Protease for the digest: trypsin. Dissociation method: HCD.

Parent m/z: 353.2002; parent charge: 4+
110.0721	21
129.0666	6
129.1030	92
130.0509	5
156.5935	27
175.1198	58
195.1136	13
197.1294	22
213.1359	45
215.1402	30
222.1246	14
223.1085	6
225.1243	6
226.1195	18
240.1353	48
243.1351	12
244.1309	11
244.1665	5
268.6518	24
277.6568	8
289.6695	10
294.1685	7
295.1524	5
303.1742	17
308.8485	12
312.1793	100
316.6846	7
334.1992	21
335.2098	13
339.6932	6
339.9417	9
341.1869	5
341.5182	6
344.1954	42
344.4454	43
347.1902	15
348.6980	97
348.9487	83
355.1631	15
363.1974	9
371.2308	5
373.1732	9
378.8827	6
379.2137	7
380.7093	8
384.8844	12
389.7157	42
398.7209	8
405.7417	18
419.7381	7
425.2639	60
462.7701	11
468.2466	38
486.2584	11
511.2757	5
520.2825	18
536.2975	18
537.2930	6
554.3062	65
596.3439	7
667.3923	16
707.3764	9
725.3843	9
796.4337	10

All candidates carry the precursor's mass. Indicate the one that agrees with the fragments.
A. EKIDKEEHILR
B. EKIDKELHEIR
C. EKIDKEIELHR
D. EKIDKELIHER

Choice C, EKIDKEIELHR. Ion matches (b and y): 12 for A, 14 for B, 18 for C and 14 for D.

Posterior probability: 0.99
Assignments: H immonium 110.07; y(2)++ 156.59; y(1) 175.12; y(3)++ 213.14; internal EI-CO 215.14; internal EI-H2O 225.12; b(2)-H2O 240.14; internal EI 243.14; internal DK 244.13; y(4)-H2O++ 268.65; y(4)++ 277.66; y(2)-H2O 294.17; y(2)-NH3 295.15; y(7)+++ 308.85; y(2) 312.18; y(5)++ 334.20; y(8)+++ 347.19; precursor-H2O++++ 348.70; precursor-H2O++++ isotope 348.95; internal DKE-H2O 355.16; b(6)-H2O++ 363.20; b(3) 371.23; internal DKE 373.17; y(9)+++ 384.88; y(6)-H2O++ 389.72; y(6)++ 398.72; b(7)-H2O++ 419.74; y(3) 425.26; y(7)++ 462.77; b(4)-H2O 468.25; b(4) 486.26; y(8)-H2O++ 511.28; y(8)++ 520.28; y(4)-H2O 536.30; y(4) 554.31; b(5)-H2O 596.34; y(5) 667.39; b(6)-H2O 725.38; y(6) 796.43